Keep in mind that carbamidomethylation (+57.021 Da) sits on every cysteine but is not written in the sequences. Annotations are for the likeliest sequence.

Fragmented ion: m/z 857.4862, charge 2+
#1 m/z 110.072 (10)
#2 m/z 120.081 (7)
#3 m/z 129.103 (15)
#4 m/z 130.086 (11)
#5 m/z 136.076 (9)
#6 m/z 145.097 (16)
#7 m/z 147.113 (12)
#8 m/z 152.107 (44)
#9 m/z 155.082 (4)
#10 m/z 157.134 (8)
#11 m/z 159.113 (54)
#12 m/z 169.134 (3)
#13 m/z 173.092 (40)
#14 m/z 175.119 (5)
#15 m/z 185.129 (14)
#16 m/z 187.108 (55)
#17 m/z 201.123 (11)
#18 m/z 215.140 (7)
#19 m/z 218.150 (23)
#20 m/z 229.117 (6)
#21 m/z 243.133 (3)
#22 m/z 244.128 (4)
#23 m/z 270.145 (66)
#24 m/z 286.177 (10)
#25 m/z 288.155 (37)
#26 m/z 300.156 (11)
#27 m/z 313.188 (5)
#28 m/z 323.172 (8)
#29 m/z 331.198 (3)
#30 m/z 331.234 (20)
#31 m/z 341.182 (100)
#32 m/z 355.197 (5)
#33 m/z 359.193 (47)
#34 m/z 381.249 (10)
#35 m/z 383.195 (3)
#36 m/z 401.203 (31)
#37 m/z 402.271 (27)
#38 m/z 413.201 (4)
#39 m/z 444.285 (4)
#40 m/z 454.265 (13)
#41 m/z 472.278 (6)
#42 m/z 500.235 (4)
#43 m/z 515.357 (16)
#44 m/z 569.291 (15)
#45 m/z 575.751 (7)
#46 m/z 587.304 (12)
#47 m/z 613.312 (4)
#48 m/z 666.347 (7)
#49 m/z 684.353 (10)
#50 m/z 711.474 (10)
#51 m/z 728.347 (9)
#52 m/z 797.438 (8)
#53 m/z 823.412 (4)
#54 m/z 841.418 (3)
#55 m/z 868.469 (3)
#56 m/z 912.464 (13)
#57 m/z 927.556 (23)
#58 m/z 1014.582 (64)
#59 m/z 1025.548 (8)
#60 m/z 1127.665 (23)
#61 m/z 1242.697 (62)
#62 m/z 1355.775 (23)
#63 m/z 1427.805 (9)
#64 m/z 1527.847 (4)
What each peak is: 129.103 = y1-H2O; 130.086 = y1-NH3; 145.097 = internal-TA-CO; 147.113 = y1; 155.082 = internal-TA-H2O; 157.134 = internal-AI-CO; 159.113 = a2; 173.092 = internal-TA; 185.129 = internal-AI; 187.108 = b2; 201.123 = y2-NH3; 218.150 = y2; 229.117 = internal-ID; 270.145 = b3-H2O; 286.177 = internal-TAI; 288.155 = b3; 300.156 = internal-AID; 331.198 = a4; 331.234 = y3; 341.182 = b4-H2O; 359.193 = b4; 381.249 = internal-K[Crotonyl]LA; 401.203 = internal-TAID; 402.271 = y4; 413.201 = internal-SEK[Crotonyl]; 444.285 = a5; 454.265 = b5-H2O; 472.278 = b5; 500.235 = internal-SSEK[Crotonyl]; 515.357 = y5; 569.291 = b6-H2O; 587.304 = b6; 711.474 = y6; 927.556 = y8; 1014.582 = y9; 1127.665 = y10; 1242.697 = y11; 1355.775 = y12; 1527.847 = y14
First choice: SVTAIDISSEK[Crotonyl]LALAK
P(correct): 99%
Mods: crotonylation on K11
Elemental formula: C76H132N18O26
Theoretical neutral mass: 1712.9560 Da
Precursor mass error: +1.1 ppm
Organism: Escherichia coli
Neutral mass: 1712.958 Da
Order not shown by the fragments: S1-V2, S9-E10

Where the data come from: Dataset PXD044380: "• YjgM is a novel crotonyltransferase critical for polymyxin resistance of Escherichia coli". Taxonomy: Escherichia coli. The study asks whether lysine crotonylation occurs in Escherichia coli and how the crotonyltransferase YjgM affects polymyxin resistance through crotonylation of PmrA. Crotonylated peptides were enriched from whole-cell protein digests and analysed by LC-MS/MS. Only one wild-type run is deposited here. Sample conditions: material: whole-cell protein; genotype: wild type; extract: crotonyl-lysine peptide enrichment. The digestion used trypsin. Acquired on Q Exactive with HCD.